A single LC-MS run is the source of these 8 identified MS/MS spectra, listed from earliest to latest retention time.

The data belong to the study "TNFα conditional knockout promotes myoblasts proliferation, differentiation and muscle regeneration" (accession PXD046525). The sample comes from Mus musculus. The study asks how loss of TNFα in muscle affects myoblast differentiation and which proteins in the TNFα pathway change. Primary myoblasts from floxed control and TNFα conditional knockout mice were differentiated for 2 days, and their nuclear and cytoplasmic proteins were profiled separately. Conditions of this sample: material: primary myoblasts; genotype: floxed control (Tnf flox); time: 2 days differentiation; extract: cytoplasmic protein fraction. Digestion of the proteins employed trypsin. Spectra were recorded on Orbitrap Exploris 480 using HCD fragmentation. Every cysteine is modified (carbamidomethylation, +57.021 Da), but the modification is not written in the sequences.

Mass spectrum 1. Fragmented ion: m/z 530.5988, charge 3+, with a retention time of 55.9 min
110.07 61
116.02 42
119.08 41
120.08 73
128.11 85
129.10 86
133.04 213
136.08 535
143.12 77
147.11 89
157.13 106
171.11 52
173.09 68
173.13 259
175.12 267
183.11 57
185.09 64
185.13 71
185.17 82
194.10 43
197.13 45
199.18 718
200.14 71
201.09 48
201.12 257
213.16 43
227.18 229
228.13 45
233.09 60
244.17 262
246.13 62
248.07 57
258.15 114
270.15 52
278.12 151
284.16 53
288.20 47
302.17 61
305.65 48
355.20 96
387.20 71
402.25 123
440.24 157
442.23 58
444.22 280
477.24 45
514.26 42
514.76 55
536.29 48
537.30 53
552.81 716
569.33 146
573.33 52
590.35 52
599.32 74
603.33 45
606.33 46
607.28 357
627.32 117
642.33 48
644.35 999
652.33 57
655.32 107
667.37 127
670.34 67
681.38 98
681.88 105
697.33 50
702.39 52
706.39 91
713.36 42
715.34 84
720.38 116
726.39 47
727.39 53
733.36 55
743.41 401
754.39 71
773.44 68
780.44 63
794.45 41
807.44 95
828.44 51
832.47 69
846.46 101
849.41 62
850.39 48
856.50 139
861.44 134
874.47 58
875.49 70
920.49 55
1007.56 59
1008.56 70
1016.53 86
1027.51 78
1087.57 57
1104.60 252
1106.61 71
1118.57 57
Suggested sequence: EVAEQLAEIYGPDR (high)
Monoisotopic mass: 1588.7733 Da | Neutral mass: 1588.775 Da | Residues the ladder does not order: E1-L6, P12-D13
Fragment matches: 136.08: immonium Y, 607.28: y5, 444.22: y4, 175.12: y1, 201.12: a2, 720.38: y6, 387.20: y3, 670.34: b6, 849.41: y7, 652.33: b6-H2O, 194.10: y3^2
Probable second peptide in the scan: VTSLTACLVNQNLR, 3+, precursor 530.29. Ions: 288.20: y2, 402.25: y3, 573.33: b6, 644.35: y5, 733.36: b7, 743.41: y6, 856.50: y7, 1016.53: y8, 1087.57: y9

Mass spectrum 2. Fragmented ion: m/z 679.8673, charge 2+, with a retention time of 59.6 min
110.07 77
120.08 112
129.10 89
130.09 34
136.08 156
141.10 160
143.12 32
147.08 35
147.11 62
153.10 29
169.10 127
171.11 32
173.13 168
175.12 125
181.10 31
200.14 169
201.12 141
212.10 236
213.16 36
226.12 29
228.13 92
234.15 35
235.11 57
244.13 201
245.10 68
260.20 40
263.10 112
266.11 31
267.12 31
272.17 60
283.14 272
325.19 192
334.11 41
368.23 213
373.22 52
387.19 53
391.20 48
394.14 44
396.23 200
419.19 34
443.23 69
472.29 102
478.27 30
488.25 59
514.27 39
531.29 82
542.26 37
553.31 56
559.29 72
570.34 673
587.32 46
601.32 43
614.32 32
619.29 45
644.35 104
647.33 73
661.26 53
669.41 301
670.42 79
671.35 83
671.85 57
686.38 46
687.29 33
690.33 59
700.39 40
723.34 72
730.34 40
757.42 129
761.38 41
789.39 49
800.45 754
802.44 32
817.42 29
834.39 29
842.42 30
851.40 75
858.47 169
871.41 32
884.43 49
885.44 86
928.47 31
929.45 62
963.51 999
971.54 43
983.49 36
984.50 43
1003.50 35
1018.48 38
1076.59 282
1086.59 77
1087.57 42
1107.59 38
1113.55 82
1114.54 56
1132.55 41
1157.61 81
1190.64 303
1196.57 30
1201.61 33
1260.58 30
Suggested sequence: APNLYMVPQGIR (fairly high)
Monoisotopic mass: 1357.7176 Da | Neutral mass: 1357.720 Da | Residues the ladder does not order: P8-I11
Fragment matches: 963.51: y8, 800.45: y7, 570.34: y5, 1190.64: y10, 669.41: y6, 1076.59: y9, 283.14: b3, 212.10: int PN, 368.23: a4, 396.23: b4, 325.19: int PNL, 200.14: int NL-CO, 141.10: a2, 136.08: immonium Y, 169.10: b2, 175.12: y1, 644.35: y11^2, 228.13: int NL, 671.35: precursor-NH3^2, 531.29: a5, 559.29: b5, 690.33: b6, 553.31: y5-NH3, 789.39: b7, 391.20: int NLY, 619.29: int PNLYM, 542.26: b5-NH3, 171.11: int GI, 143.12: int GI-CO, 266.11: b3-NH3, 226.12: int PQ
Probable second peptide in the scan: SLADLTAVDVPTR, 2+, precursor 679.37. Ions: 201.12: b2, 373.22: y3, 387.19: b4, 472.29: y4, 587.32: y5, 601.32: b6, 757.42: y7, 858.47: y8, 1086.59: y10

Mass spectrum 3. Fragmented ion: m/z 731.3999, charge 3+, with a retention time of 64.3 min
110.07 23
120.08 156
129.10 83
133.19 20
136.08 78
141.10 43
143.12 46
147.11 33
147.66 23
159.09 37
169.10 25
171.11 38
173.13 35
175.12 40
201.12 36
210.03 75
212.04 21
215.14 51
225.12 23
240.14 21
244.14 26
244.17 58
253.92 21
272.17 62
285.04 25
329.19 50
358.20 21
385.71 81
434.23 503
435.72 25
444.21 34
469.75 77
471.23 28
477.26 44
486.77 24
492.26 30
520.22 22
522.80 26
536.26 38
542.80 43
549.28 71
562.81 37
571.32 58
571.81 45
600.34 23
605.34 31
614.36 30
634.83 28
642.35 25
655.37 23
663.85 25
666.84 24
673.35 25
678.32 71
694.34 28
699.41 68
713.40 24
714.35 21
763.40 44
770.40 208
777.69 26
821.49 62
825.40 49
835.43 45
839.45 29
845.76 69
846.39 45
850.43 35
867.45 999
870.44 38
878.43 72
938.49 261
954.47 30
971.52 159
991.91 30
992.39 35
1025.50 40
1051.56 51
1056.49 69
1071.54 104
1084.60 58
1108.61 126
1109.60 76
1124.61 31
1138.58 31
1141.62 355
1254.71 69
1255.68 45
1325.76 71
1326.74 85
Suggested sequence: KLDGSVVASNLGIAPPQCIPR (high)
Monoisotopic mass: 2191.1783 Da | Neutral mass: 2191.178 Da | Residues the ladder does not order: K1-V6, A8-N10, Q17-I19
Fragment matches: 867.45: y7, 434.23: y7^2, 1141.62: b12, 938.49: y8, 770.40: y6, 971.52: b10, 1108.61: y10, 385.71: y6^2, 469.75: y8^2, 1325.76: b14, 1254.71: b13, 699.41: b7, 272.17: y2, 1084.60: b11, 571.32: b12^2, 1051.56: y9, 143.12: int VA-CO, 477.26: b10-H2O^2, 542.80: b11^2, 141.10: int AP-CO, 175.12: y1, 171.11: int VA, 562.81: b12-NH3^2, 850.43: y7-NH3, 1124.61: b12-NH3, 954.47: b10-NH3, 839.45: b9-H2O, 169.10: int AP, 673.35: y5, 600.34: b6

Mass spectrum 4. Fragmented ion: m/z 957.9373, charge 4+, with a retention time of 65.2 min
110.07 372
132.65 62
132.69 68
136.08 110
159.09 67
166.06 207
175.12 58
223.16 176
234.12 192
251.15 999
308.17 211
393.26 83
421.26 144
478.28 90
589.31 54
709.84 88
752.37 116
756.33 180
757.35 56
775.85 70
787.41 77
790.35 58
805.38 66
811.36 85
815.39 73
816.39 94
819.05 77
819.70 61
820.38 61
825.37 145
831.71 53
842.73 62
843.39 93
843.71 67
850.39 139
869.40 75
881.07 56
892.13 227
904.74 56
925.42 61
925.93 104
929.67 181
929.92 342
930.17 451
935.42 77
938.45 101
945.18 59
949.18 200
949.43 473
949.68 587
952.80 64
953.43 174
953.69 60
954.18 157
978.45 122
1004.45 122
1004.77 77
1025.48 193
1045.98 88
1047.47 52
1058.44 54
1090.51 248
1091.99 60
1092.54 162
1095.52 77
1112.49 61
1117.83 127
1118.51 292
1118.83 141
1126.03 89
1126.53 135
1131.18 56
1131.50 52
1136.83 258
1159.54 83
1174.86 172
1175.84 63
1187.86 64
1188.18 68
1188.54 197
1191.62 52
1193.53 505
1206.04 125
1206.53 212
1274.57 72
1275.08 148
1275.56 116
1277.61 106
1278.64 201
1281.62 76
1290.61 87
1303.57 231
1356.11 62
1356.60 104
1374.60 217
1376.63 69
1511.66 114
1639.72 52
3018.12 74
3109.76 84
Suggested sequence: LHGLGPEDEGIYHCAPSAWVQHADYSWYQAGSAR (high)
Monoisotopic mass: 3827.7175 Da | Neutral mass: 3827.720 Da | Residues the ladder does not order: P6-I11, P16-W19, Q29-A33
Fragment matches: 251.15: b2, 1193.53: y32^3, 930.17: y33^4+2i, 110.07: immonium H, 929.92: y33^4+i, 1136.83: y30^3, 1090.51: y19^2, 1303.57: y11, 1374.60: y12, 1206.53: y21^2+i, 308.17: b3, 1188.54: y10, 1025.48: y9, 929.67: y33^4, 756.33: y13^2, 223.16: a2, 953.43: precursor-H2O^4, 1275.08: y22^2+i, 825.37: b15^2, 421.26: b4, 1126.53: y20^2+i, 1117.83: y29^3, 1206.04: y21^2, 752.37: y7, 1511.66: y13, 136.08: immonium Y, 1356.60: y12-H2O, 938.45: y8, 478.28: b5, 1126.03: y20^2, 709.84: b13^2, 1045.98: b19^2, 811.36: y14-H2O^2, 1159.54: b21^2, 393.26: a4, 819.05: b22^3, 935.42: b25^3, 1095.52: b20^2, 1281.62: b12, 1274.57: y22^2, 159.09: immonium W, 1356.11: y23^2, 842.73: b23^3, 820.38: y14^2, 953.69: precursor-NH3^4, 175.12: y1, 881.07: b24^3, 589.31: y6, 1639.72: y14

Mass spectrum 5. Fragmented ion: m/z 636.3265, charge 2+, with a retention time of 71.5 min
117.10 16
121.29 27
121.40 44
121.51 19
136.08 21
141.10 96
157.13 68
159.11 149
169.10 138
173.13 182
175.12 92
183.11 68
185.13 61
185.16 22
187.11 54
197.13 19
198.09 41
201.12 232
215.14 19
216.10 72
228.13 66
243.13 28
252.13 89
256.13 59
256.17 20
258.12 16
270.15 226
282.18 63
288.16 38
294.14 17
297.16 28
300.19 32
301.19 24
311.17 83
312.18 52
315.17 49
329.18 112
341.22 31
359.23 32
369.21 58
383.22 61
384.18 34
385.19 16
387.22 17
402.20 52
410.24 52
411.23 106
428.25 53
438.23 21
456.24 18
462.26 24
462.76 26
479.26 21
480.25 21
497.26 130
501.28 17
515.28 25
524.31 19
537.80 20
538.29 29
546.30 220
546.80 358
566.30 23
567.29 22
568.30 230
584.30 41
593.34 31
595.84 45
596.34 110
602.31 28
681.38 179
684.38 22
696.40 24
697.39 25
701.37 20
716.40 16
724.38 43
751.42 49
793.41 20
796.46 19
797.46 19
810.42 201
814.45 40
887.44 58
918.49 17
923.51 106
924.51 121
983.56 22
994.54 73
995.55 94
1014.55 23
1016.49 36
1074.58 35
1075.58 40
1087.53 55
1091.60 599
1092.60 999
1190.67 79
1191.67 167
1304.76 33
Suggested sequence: ALAEYMTVFAR (fairly high)
Monoisotopic mass: 1270.6380 Da | Neutral mass: 1270.638 Da | Residues the ladder does not order: A1-L2, T7-A10
Fragment matches: 175.12: y1, 157.13: a2, 185.13: b2, 887.44: y7, 1087.53: y9, 724.38: y6, 1016.49: y8, 593.34: y5, 136.08: immonium Y, 256.17: b3
Probable second peptide in the scan: ISSVQSIVPALEIANAHR, 3+, precursor 635.69. Ions: 201.12: b2, 288.16: b3, 387.22: b4, 497.26: y4, 515.28: b5, 568.30: y5, 602.31: b6, 681.38: y6, 810.42: y7, 923.51: y8, 994.54: y9, 1091.60: y10, 1190.67: y11

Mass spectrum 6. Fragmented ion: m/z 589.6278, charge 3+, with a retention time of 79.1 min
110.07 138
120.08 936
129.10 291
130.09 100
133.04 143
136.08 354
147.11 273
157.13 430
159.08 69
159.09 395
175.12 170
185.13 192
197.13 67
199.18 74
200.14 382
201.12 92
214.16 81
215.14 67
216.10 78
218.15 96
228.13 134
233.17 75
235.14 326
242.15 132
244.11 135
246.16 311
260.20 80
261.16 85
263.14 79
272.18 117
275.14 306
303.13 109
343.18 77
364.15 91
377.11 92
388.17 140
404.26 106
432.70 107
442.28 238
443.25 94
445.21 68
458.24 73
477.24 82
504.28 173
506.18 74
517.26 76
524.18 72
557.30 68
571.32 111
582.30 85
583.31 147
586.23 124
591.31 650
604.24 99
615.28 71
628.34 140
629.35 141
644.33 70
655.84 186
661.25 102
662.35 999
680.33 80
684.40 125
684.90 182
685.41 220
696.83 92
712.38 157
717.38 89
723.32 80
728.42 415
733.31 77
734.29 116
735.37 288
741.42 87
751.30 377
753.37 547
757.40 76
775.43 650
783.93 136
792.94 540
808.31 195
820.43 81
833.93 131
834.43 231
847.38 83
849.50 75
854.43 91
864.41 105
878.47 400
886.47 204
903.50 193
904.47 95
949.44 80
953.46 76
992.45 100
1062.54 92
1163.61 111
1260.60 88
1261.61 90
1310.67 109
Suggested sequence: NLCSEFLQLASANTAK (high)
Monoisotopic mass: 1765.8669 Da | Neutral mass: 1765.862 Da | Residues the ladder does not order: N1-L2, S4-E5, A12-T14
Fragment matches: 662.35: y7, 120.08: immonium F, 591.31: y6, 775.43: y8, 200.14: a2, 751.30: b6, 129.10: y1-H2O, 147.11: y1, 886.47: y9-NH3, 903.50: y9, 504.28: y5, 133.04: immonium C(cam), 388.17: b3, 228.13: b2, 586.23: b5-H2O, 734.29: b6-NH3, 130.09: y1-NH3, 992.45: b8, 604.24: b5, 218.15: y2, 443.25: y9-H2O^2, 377.11: int CSE, 201.12: y2-NH3, 364.15: int SEF, 847.38: b7-NH3, 477.24: int SEFL, 723.32: a6, 733.31: b6-H2O, 524.18: int CSEF, 644.33: y7-H2O

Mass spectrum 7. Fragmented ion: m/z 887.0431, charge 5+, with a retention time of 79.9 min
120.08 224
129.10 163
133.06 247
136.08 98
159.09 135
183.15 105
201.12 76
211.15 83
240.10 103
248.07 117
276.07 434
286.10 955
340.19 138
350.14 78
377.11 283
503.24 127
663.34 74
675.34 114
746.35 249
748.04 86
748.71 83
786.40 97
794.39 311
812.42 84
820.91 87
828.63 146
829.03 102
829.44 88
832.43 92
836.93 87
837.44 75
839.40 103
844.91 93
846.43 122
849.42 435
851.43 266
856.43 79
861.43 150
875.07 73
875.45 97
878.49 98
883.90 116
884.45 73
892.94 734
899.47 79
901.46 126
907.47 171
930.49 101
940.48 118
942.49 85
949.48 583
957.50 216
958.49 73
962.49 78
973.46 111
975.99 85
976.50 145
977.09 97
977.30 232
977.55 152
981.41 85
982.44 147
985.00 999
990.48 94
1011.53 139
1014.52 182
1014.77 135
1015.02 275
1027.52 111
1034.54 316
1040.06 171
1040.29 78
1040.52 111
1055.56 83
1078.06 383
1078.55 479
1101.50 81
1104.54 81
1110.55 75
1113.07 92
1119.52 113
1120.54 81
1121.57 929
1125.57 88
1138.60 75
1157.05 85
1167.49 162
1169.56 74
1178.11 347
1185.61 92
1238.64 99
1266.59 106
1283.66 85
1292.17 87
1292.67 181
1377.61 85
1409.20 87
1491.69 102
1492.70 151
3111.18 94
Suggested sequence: DCTPIEYPKPDGQISFDLLSSVALSGTNHEHDQPAHLTLK (fairly high)
Monoisotopic mass: 4430.1489 Da | Neutral mass: 4430.179 Da | Residues the ladder does not order: D1-C2, P4-F16, T27-K40
Fragment matches: 985.00: y18^2, 1121.57: y21^2, 892.94: y16^2, 949.48: y17^2, 849.42: y15^2, 276.07: b2, 1078.06: y20^2, 1178.11: y22^2, 1034.54: y19^2, 377.11: b3, 120.08: immonium F, 1292.67: y24^2+i, 129.10: y1-H2O, 982.44: b17^2, 976.50: y18-NH3^2, 340.19: int PIE, 940.48: y17-H2O^2, 248.07: a2, 136.08: immonium Y, 1113.07: y21-NH3^2, 820.91: y14^2, 1292.17: y24^2, 748.04: y21^3, 975.99: y18-H2O^2, 1283.66: y24-NH3^2, 350.14: int SFD
Probable second peptide in the scan: ANHGPGMAMNWPQFEEWSADLNR, 3+, precursor 886.73. Ions: 675.34: y6, 1119.52: y9, 1167.49: b11, 1491.69: y12

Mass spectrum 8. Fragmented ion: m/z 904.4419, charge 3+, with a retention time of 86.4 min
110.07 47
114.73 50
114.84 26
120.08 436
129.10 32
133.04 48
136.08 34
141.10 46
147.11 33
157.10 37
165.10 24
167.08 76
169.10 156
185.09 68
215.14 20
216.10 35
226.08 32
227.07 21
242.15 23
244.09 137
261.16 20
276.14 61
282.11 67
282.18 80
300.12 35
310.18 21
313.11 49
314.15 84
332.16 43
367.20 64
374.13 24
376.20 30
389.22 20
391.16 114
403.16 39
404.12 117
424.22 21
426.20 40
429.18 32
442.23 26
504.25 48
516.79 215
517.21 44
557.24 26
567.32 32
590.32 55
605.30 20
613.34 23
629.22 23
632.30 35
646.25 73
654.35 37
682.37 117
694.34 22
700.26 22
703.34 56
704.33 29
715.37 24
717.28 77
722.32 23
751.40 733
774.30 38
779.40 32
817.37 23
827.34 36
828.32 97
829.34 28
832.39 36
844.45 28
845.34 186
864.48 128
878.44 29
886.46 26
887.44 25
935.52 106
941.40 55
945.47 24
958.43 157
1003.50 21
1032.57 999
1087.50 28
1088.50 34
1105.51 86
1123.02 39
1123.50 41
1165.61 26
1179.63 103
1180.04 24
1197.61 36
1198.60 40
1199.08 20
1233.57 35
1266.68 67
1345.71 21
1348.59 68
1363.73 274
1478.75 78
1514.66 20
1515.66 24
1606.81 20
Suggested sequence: NECLEAGALFQDPSFPALPSSLGYK (high)
Monoisotopic mass: 2710.2949 Da | Neutral mass: 2710.304 Da | Residues the ladder does not order: N1-E2, S21-L22
Fragment matches: 1032.57: y10, 751.40: y7, 120.08: immonium F, 1363.73: y13, 516.79: y10^2, 845.34: b8, 958.43: b9, 169.10: int PA, 244.09: b2, 864.48: y8, 682.37: y13^2, 404.12: b3, 391.16: int FQD, 935.52: y9, 1179.63: y11, 828.32: b8-NH3, 1105.51: b10, 314.15: int PSF-H2O, 282.18: int PAL, 1478.75: y14, 717.28: b6, 167.08: int PS-H2O, 646.25: b5, 1348.59: b12, 185.09: int PS, 1266.68: y12, 282.11: int DPS-H2O, 367.20: y3, 276.14: int FQ, 941.40: b9-NH3, 590.32: y11^2, 133.04: immonium C(cam), 504.25: int LFQD, 141.10: int PA-CO, 517.21: b4, 332.16: int PSF, 403.16: int ECL, 774.30: b7, 654.35: y6, 157.10: int PS-CO, 827.34: b8-H2O, 1233.57: b11, 216.10: a2, 300.12: int DPS, 136.08: immonium Y, 1088.50: b10-H2O+i, 147.11: y1, 129.10: y1-H2O, 567.32: y5, 226.08: b2-H2O, 376.20: y7^2, 1087.50: b10-H2O, 442.23: int PSSLG, 1515.66: b14-NH3, 242.15: int GAL, 613.34: int PSFPAL, 629.22: b5-NH3, 700.26: b6-NH3, 227.07: b2-NH3, 310.18: y2, 1345.71: y13-H2O, 1606.81: y15, 261.16: int LF, 1514.66: b14-H2O, 389.22: int LFQ